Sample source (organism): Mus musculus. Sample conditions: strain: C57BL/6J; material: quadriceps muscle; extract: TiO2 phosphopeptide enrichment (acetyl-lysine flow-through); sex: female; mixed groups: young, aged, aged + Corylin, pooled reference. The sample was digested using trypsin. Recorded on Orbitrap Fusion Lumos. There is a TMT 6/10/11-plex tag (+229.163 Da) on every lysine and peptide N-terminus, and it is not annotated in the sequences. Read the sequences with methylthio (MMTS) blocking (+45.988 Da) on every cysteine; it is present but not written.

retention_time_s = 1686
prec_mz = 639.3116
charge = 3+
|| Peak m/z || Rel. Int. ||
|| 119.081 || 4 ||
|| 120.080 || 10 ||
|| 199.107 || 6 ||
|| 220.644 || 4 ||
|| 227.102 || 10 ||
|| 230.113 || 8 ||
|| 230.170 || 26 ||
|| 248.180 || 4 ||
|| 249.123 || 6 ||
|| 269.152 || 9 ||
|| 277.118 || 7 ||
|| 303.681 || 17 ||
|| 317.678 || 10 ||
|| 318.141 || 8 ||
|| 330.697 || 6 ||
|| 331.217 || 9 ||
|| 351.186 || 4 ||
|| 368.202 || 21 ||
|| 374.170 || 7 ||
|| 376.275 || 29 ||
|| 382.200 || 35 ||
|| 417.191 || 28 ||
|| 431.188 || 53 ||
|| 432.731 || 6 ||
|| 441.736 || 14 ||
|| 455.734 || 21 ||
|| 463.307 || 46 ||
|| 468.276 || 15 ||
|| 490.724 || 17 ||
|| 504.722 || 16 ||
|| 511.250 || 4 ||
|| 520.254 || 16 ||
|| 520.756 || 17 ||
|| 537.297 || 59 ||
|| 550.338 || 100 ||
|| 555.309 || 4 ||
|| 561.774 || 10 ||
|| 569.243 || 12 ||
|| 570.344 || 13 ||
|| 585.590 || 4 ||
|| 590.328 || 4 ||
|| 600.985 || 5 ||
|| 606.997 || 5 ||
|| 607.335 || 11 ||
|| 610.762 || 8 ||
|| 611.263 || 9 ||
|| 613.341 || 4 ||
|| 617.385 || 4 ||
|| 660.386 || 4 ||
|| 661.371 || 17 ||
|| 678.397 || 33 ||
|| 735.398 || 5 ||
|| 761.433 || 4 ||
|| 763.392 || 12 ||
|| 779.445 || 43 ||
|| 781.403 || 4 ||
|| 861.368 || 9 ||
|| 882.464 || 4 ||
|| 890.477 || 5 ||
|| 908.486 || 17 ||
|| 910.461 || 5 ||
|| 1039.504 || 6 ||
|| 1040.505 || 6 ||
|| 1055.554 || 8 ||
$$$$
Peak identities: 376.275 = y1 | 463.307 = y2 | 550.338 = y3 | 678.397 = y4 | 779.445 = y5 | 908.486 = y6 | 1055.554 = y7 | 331.217 = b1 | 468.276 = b2 | 318.141 = b3^2 | 861.368 = b5 | 431.188 = b5^2 | 504.722 = b6^2 | 569.243 = b7^2 | 660.386 = y4-H2O | 661.371 = y4-NH3 | 330.697 = y4-H2O^2 | 761.433 = y5-H2O | 890.477 = y6-H2O | 537.297 = b3-H3PO4 | 269.152 = b3-H3PO4^2 | 317.678 = b4-H3PO4^2 | 763.392 = b5-H3PO4 | 382.200 = b5-H3PO4^2 | 910.461 = b6-H3PO4 | 455.734 = b6-H3PO4^2 | 1039.504 = b7-H3PO4 | 520.254 = b7-H3PO4^2 | 610.762 = b8-H2O^2 | 199.107 = internal-PE-CO | 227.102 = internal-PE | 230.113 = internal-TQ | 249.123 = internal-EF-CO | 277.118 = internal-EF | 374.170 = internal-PEF | 120.080 = immonium F | 230.170 = cleaved tag | 520.756 = b7-H3PO4^2 M+1 | 611.263 = b8-H2O^2 M+1 | 1040.505 = b7-H3PO4 M+1
What it could be:
1. THS[Phospho]PEFETQSSK [0.99]
Modifications: phosphorylation on S3
Precursor mass error: -0.0 ppm
Bonds covered: 10 of 11
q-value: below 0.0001
Residues the ladder does not order: P4-E5